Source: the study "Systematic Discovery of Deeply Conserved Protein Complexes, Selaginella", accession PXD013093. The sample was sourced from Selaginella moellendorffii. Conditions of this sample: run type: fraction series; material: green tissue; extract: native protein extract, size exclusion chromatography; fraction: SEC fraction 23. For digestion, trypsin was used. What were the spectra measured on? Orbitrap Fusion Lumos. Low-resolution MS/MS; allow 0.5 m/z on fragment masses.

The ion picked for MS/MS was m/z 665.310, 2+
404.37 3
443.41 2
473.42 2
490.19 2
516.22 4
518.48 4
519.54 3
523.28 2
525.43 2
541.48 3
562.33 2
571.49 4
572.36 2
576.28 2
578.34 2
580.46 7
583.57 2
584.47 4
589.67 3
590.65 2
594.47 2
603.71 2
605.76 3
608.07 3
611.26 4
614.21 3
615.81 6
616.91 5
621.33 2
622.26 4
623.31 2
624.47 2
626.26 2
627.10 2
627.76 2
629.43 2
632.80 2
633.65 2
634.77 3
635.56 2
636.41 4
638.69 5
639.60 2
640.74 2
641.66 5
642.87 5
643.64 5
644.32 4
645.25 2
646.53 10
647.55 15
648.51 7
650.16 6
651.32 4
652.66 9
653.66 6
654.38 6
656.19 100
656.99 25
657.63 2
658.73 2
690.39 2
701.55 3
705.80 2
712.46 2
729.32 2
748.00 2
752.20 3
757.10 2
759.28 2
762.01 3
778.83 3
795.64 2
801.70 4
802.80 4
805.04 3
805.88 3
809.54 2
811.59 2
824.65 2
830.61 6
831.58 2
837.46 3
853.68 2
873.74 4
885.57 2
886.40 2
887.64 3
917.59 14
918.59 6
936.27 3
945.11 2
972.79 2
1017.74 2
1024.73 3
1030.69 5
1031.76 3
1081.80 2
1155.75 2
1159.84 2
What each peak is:
m/z 443.41: y3
m/z 656.19: precursor-H2O(2+)
m/z 701.55: y5
m/z 830.61: y6
m/z 831.58: y6 M+1
m/z 887.64: b8
m/z 917.59: y7
m/z 918.59: y7 M+1
m/z 1024.73: b9
m/z 1030.69: y8
m/z 1031.76: y8 M+1
Rank 1: GLELSEEEHMR
Probability correct: 0.99
Alternatives: none
Formula: C54H88N16O21S | Monoisotopic mass: 1328.6031 Da | Matched intensity: 32% | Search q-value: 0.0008 | Measured neutral mass: 1328.605 Da | Residues the ladder does not order: G1-E3, M10-R11